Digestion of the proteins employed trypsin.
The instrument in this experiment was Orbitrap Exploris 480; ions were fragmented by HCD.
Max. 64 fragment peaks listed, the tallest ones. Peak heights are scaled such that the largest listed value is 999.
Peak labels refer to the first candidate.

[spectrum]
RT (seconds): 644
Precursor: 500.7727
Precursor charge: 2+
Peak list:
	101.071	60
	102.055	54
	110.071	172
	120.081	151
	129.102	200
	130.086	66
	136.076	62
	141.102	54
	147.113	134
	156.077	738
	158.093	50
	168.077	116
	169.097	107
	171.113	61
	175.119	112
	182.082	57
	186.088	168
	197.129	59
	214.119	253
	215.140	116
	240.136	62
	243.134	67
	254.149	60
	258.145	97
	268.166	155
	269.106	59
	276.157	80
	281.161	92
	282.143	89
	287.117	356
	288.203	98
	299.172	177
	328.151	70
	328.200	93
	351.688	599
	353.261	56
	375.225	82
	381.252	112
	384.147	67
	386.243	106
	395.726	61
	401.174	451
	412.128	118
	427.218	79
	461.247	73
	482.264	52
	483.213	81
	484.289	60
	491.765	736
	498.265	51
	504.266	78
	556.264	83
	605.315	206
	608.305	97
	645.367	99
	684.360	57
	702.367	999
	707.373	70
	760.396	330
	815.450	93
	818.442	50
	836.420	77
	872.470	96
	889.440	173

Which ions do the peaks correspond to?
702.367 (y6); 491.765 (prec-H2O²⁺); 351.688 (y6²⁺); 605.315 (y5); 129.102 (y1-H2O); 299.172 (b3); 186.088 (b2); 268.166 (internal GLP); 147.113 (y1); 168.077 (b2-H2O); 258.145 (y2-H2O); 608.305 (b6-H2O); 872.470 (y8); 815.450 (y7); 281.161 (b3-H2O); 282.143 (b3-NH3); 556.264 (internal PTEVE); 375.225 (y3); 276.157 (y2); 427.218 (internal PTEV); 504.266 (y4); 836.420 (b8-H2O); 328.151 (internal PTE); 707.373 (b7-H2O); 130.086 (y1-NH3); 171.113 (internal GL); 101.071 (a1); 684.360 (y6-H2O); 102.055 (imm. E); 158.093 (a2)

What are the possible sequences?
QGLPTEVEK (secure, 99%)

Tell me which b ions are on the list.
b2 and b3.

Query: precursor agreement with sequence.
The error is +7.2 ppm, given a calculated m/z of 500.7691.

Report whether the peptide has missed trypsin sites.
Missed cleavages: none.

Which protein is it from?
4-hydroxy-tetrahydrodipicolinate reductase (dapB, A0A1M6B6A5, Desulfofundulus thermosubterraneus), residues 169 to 177.